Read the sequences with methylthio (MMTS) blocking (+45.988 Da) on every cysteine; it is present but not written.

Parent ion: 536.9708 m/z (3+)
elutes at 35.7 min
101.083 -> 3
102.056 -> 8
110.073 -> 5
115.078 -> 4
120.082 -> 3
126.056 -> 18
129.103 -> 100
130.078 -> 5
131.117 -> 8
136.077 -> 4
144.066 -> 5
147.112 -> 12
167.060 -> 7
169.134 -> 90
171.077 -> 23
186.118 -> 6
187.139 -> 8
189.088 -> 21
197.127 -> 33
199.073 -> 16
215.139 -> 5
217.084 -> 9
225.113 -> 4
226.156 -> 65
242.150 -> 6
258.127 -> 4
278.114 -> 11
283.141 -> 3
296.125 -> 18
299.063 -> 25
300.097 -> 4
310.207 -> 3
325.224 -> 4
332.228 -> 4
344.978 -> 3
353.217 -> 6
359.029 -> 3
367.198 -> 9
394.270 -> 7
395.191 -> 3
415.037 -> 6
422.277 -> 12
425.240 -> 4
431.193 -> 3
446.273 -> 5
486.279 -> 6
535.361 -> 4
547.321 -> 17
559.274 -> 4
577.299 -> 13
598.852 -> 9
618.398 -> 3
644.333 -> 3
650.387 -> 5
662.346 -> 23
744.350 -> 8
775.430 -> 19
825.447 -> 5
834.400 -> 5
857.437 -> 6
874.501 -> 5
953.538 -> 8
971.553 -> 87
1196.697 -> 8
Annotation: 147.11 is y1 +K, 332.23 is y3 +GK, 446.27 is y4 +N, 547.32 is y5 +T, 662.35 is y6 +D, 775.43 is y7 +L, 874.50 is y8 +V, 971.55 is y9 +P, 486.28 is y9++, 1196.70 is y11 +PK, 598.85 is y11++, 217.08 is b2 +ES, 129.10 is y1-H2O, 644.33 is y6-H2O, 953.54 is y9-H2O, 199.07 is b2-H2O, 296.13 is b3-H2O, 395.19 is b4-H2O, 102.06 is a1, 189.09 is a2, 325.22 is int. VPK, 422.28 is int. PVPK, 425.24 is int. PVLD, 535.36 is int. PKPVL, 618.40 is int. PVPKPV, 650.39 is int. PKPVLD
Shortlist:
1. ESPVPKPVLDTNGKK: near certain
Mods: none | Precursor error: +1.4 ppm | Bond coverage: 10 of 14

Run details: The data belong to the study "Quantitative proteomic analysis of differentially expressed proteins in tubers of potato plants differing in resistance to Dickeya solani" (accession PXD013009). Sample organism: Solanum tuberosum. Sample conditions: material: tuber tissue. Enzyme used for proteolysis: trypsin. The instrument in this experiment was Q Exactive.